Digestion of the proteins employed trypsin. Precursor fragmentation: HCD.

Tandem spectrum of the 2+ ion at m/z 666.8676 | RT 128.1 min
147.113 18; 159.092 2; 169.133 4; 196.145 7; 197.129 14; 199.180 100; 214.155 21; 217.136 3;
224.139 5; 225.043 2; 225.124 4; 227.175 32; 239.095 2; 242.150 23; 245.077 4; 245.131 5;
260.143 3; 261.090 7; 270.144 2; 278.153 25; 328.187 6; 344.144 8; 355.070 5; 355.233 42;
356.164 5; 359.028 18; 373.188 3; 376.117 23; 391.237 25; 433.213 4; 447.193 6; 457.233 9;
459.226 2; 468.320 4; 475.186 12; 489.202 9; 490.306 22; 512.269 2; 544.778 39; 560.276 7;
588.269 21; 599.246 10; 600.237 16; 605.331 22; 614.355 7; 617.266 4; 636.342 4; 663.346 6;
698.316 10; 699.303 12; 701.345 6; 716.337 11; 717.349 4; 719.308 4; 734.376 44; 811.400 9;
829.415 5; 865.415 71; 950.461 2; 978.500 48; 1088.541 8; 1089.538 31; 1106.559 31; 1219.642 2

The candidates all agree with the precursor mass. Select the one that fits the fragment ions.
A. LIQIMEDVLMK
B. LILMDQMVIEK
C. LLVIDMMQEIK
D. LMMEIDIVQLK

A - LIQIMEDVLMK. Count of matched b and y ions: 14 for A, 4 for B, 4 for C and 3 for D.

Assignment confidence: near certain, 99%
Peak assignments: y1 147.113, a2 199.180, int. IQ-CO 214.155, int. IM-CO 217.136, b2 227.175, int. IQ 242.150, int. ED 245.077, int. IM 245.131, y2-H2O 260.143, int. ME 261.090, y2 278.153, int. DVL 328.187, int. EDV 344.144, b3 355.233, int. QIM 373.188, int. MED 376.117, y3 391.237, y7^2 433.213, int. EDVL 457.233, int. DVLM 459.226, b4 468.320, int. MEDV 475.186, int. IMED 489.202, y4 490.306, y9-H2O^2 544.778, y5 605.331, y6-NH3 717.349, y6 734.376, y7 865.415, y8 978.500, y9-H2O 1088.541, y9-NH3 1089.538, y9 1106.559, y10 1219.642